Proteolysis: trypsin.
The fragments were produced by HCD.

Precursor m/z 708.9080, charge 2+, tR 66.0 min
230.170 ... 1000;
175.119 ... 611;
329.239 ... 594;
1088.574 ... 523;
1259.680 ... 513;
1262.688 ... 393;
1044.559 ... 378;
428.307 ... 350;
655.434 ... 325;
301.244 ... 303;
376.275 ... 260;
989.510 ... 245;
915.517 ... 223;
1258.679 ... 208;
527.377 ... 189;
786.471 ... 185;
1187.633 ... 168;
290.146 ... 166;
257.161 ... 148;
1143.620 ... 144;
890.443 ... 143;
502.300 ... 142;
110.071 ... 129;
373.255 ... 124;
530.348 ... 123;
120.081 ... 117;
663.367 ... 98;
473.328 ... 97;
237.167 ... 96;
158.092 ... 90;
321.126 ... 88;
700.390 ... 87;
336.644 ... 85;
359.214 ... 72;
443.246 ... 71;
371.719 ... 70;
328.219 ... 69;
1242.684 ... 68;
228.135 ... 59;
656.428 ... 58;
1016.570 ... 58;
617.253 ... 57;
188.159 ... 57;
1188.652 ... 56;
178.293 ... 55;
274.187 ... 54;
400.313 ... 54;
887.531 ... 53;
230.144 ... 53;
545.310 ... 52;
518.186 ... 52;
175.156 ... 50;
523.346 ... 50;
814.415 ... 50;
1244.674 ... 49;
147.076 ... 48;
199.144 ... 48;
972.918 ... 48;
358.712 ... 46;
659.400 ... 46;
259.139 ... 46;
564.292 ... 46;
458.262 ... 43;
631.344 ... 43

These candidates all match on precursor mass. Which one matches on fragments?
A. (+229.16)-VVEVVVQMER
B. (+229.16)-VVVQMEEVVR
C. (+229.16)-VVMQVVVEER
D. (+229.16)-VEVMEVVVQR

It's B: (+229.16)-VVVQMEEVVR. The b and y ions that match come to 7 for A, 17 for B, 8 for C and 4 for D.

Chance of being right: 0.99
Assignments: 158.092 [y1-17] | 175.119 [y1] | 199.144 [internal VV] | 228.135 [internal VQ] | 230.170 [whole tag] | 257.161 [y2-17] | 274.187 [y2] | 301.244 [a1] | 329.239 [b1] | 373.255 [y3] | 400.313 [a2] | 428.307 [b2] | 502.300 [y4] | 527.377 [b3] | 631.344 [y5] | 655.434 [b4] | 700.390 [precursor-17(2+)] | 786.471 [b5] | 890.443 [y7] | 915.517 [b6] | 989.510 [y8] | 1016.570 [a7] | 1044.559 [b7] | 1088.574 [y9] | 1143.620 [b8] | 1242.684 [b9]